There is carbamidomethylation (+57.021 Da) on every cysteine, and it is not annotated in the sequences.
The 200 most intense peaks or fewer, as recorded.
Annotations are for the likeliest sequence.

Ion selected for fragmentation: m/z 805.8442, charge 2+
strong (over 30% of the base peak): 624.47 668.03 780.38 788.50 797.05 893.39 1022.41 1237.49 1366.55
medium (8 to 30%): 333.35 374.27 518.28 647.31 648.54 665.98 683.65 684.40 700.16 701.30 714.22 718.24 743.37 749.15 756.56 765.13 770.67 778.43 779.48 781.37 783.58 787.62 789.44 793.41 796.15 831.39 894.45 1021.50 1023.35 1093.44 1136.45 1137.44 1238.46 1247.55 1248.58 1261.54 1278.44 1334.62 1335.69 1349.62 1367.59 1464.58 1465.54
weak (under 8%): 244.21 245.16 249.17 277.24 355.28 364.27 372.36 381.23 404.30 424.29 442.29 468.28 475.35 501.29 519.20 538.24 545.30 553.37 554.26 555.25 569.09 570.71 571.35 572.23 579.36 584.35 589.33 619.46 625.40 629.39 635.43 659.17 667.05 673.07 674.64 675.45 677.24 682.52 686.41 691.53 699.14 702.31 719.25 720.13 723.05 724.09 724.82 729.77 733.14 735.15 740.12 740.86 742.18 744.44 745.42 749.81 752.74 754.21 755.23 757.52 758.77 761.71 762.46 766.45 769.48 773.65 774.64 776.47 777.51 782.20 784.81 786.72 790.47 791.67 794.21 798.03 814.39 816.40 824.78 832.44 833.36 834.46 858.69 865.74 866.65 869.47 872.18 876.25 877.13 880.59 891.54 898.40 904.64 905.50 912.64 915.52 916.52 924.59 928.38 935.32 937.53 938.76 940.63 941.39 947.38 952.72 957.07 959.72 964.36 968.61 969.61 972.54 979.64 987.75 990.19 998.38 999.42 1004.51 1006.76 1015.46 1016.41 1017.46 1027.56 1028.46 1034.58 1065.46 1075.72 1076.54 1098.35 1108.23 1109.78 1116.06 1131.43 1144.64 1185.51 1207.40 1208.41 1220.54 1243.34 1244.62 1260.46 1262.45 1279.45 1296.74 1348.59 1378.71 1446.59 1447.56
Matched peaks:
797.05 prec-H2O++
893.39 y7+
1237.49 y10+
1366.55 y11+
1022.41 y8+
894.45 y7+ iso1
1136.45 y9+
647.31 y5+
1367.59 y11+ iso1
1238.46 y10+ iso1
778.43 y6+
518.28 y4+
1137.44 y9+ iso1
701.30 b6-NH3+
718.24 b6+
1023.35 y8+ iso1
1278.44 b11+
1464.58 b12+
1261.54 b11-NH3+
1465.54 b12+ iso1
1093.44 b9+
374.27 b3+
1279.45 b11+ iso1
589.33 b5+
404.30 y3+
833.36 b7+
947.38 b8-NH3+
964.36 b8+
1447.56 b12-NH3+
702.31 b6-NH3+ iso1
572.23 b5-NH3+
1207.40 b10+
1348.59 y11-H2O+
1262.45 b11-NH3+ iso1
719.25 b6+ iso1
1446.59 b12-H2O+
1208.41 b10+ iso1
519.20 y4+ iso1
245.16 b2+
834.46 b7+ iso1
1260.46 b11-H2O+
Matches:
#1 LMETNEDMENAWK [0.99]
Calculated monoisotopic mass: 1609.6752 Da; Share of listed intensity explained: 34%; Backbone bonds with an ion: 11 of 12; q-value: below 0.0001; Measured neutral mass: 1609.674 Da; Order not fixed by the main ion series: L1-M2

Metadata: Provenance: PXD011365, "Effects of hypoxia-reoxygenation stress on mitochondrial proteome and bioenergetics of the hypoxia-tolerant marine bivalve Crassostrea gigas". The sample analysed here came from Magallana gigas. Experimental condition: material: gill mitochondria; extract: phosphoprotein-enriched mitochondrial proteins. Digestion was done with trypsin. MS2 resolution: low (0.5 m/z tolerance).